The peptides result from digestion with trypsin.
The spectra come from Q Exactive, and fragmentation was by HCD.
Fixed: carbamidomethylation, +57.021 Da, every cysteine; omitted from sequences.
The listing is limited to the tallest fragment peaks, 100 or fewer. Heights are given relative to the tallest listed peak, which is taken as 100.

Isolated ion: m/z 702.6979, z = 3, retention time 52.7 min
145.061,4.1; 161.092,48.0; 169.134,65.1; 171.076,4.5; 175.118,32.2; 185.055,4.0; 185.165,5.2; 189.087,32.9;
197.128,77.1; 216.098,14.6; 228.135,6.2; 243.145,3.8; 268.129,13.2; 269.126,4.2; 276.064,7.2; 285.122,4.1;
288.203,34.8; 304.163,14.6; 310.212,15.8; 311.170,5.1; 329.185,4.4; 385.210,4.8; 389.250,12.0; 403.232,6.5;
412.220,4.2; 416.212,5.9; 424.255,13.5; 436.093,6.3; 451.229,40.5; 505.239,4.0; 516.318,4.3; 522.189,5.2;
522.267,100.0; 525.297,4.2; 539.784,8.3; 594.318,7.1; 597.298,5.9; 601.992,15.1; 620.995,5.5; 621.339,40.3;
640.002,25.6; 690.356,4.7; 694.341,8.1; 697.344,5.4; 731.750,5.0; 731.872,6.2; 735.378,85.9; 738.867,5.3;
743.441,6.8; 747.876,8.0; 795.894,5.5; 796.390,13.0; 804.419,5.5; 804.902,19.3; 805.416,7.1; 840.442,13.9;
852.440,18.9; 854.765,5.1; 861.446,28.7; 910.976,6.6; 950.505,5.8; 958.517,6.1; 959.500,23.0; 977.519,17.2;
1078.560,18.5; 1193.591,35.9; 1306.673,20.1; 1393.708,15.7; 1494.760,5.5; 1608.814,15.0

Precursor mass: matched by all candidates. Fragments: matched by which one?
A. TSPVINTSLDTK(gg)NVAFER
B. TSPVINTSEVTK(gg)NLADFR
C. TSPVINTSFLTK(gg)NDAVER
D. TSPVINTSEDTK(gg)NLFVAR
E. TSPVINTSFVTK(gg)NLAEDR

A fits best.

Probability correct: 99%
Explained peaks:
161.092  a(2)
169.134  internal PV-CO
171.076  b(2)-H2O
175.118  y(1)
189.087  b(2)
197.128  internal PV
216.098  internal NT
228.135  internal IN
268.129  b(3)-H2O
304.163  y(2)
310.212  internal PVI
311.170  y(5)²⁺
385.210  b(4)
416.212  internal INTS
424.255  internal PVIN
451.229  y(3)
505.239  y(4)-NH3
522.267  y(4)
539.784  y(8)²⁺
594.318  b(6)-H2O
597.298  y(9)²⁺
621.339  y(5)
640.002  y(16)³⁺
735.378  y(6)
738.867  y(12)-H2O²⁺
747.876  y(12)²⁺
795.894  y(13)-H2O²⁺
796.390  y(13)-NH3²⁺
804.902  y(13)²⁺
852.440  y(14)-H2O²⁺
861.446  y(14)²⁺
910.976  y(15)²⁺
950.505  y(16)-H2O²⁺
959.500  y(16)²⁺
977.519  y(7)
1078.560  y(8)
1193.591  y(9)
1306.673  y(10)
1393.708  y(11)
1494.760  y(12)
1608.814  y(13)